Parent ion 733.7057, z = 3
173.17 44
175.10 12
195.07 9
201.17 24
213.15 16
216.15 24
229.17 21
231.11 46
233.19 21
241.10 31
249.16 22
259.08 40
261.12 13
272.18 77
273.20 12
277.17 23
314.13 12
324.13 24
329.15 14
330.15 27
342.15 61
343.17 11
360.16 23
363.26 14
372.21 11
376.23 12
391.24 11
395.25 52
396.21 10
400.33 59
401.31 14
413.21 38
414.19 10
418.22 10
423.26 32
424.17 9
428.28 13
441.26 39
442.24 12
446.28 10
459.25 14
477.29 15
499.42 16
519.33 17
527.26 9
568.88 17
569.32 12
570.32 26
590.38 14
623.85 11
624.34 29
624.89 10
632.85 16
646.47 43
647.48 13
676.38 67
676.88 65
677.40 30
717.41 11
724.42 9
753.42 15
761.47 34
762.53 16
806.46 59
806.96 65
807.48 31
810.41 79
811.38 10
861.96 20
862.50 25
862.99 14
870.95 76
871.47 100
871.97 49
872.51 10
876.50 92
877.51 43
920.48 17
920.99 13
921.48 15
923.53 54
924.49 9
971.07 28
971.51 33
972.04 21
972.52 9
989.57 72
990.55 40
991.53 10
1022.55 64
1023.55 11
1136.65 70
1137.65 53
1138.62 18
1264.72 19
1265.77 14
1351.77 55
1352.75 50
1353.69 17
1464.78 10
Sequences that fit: {"EETVEFLSQFIDDFVKPR": "99%"}
Modifications: none
Calculated mass: 2198.0895 Da
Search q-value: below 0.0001
Species: Nitrosopumilus maritimus
Precursor neutral mass: 2198.095 Da
Fragment ions:
175.10: y1
231.11: a2
241.10: b2-H2O
259.08: b2
272.18: y2
342.15: b3-H2O
360.16: b3
400.33: y3
401.31: y3 iso1
441.26: b4-H2O
442.24: b4-H2O iso1
459.25: b4
499.42: y4
568.88: y9++
570.32: b5-H2O
632.85: y10++
646.47: y5
647.48: y5 iso1
676.38: y11++
717.41: b6-H2O
761.47: y6
762.53: y6 iso1
806.46: y13++
870.95: y14++
876.50: y7
877.51: y7 iso1
920.48: y15++
971.07: y16++
989.57: y8
990.55: y8 iso1
1136.65: y9
1137.65: y9 iso1
1264.72: y10
1265.77: y10 iso1
1351.77: y11
1352.75: y11 iso1
1464.78: y12

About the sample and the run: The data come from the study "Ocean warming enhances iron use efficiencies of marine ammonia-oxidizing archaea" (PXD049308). Organism of origin: Nitrosopumilus maritimus SCM1. The protease here was trypsin. Spectrometer: Orbitrap Fusion. Expect fragment mass errors of up to 0.5 m/z.